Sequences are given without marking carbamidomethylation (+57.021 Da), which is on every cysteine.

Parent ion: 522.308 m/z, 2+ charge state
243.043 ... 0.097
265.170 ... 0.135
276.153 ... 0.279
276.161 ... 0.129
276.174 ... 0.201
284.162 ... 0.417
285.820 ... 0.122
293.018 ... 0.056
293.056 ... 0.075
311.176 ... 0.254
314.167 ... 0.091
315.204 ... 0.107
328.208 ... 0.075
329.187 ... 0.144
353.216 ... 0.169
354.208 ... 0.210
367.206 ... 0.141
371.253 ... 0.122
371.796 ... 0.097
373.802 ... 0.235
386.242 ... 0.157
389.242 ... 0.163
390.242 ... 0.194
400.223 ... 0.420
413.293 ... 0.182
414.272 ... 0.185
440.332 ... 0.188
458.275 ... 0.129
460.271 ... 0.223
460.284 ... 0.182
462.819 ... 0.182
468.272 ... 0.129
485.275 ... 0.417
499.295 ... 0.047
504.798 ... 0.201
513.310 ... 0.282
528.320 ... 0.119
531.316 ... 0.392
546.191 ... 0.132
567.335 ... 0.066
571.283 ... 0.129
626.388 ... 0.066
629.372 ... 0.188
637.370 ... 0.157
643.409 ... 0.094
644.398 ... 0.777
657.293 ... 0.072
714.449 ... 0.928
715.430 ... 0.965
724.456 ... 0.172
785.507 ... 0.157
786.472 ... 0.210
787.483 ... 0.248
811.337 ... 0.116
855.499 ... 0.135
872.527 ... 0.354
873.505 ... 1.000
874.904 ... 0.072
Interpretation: GISAALAAIQ[+0.9840]K (near certain)
Modified residues: deamidation on Q10; Monoisotopic mass: 1042.6023 Da; Matched intensity: 42%; Bonds covered: 8 of 10; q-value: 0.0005
Assignments: y2 276.15 | y3 389.24 | y4 460.27 | y5 531.32 | y6 644.40 | y7 715.43 | y8 786.47 | y9 873.51 | b4 329.19 | b5 400.22 | b6 513.31 | y9-H2O 855.50 | b4-H2O 311.18 | b8-H2O 637.37

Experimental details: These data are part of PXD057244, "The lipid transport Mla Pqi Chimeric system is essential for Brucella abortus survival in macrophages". The sample analysed here came from Brucella abortus. The digesting enzyme was trypsin. Source instrument: timsTOF Pro.